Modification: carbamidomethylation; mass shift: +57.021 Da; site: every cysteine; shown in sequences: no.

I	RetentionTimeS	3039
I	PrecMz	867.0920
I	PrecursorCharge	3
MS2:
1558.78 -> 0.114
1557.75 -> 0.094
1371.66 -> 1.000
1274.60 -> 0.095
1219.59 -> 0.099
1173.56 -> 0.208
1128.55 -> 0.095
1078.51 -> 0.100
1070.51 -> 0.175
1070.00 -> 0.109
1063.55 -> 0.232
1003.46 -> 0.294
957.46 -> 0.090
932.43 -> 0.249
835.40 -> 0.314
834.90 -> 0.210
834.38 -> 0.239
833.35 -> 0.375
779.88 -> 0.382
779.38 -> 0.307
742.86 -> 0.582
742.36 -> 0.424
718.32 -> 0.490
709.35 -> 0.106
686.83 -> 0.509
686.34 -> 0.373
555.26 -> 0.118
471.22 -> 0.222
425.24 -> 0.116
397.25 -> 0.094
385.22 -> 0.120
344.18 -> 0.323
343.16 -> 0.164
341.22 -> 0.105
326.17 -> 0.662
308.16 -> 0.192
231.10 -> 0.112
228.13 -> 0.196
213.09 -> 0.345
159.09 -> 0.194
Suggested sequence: ETLVQDNIQWPTGLAVDYHNER picked at isotope +1 - uncertain; else ETLVQ[+0.9840]DNIQWPTGLAVDYHNER - outside chance; else ETLVQDNIQ[+0.9840]WPTGLAVDYHNER - outside chance; else ETLVQDN[+0.9840]IQWPTGLAVDYHNER - outside chance
Protein match: Prolow-density lipoprotein receptor-related protein 1 (LRP1, Q07954); Residues: 4037-4058; Species: Homo sapiens; Precursor neutral mass: 2598.254 Da (M+1 peak)
Fragment assignments under the best match:
y4: 555.26
y5 +Y: 718.32
y6 +D: 833.35
y7 +V: 932.43
y8 +A: 1003.46
y10 +GL: 1173.56
y11 +T: 1274.60
y12 +P: 1371.66
y13 +W: 1557.75
y13^2+: 779.38
y18^2+: 1078.51
b2 +ET: 231.10
b3 +L: 344.18
b6 +VQD: 686.34
y14-NH3^2+: 834.90
y18-NH3^2+: 1070.00
b2-H2O: 213.09
b3-H2O: 326.17
b4-H2O: 425.24
int VQ: 228.13
int LVQ: 341.22
int VQD: 343.16
int QDNI: 471.22
immonium W: 159.09
y13^2+ isotope: 779.88
y14-NH3^2+ isotope: 835.40
y18-NH3^2+ isotope: 1070.51

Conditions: The sample under study is from Homo sapiens. The proteins were cleaved with trypsin. Fragmentation technique: HCD.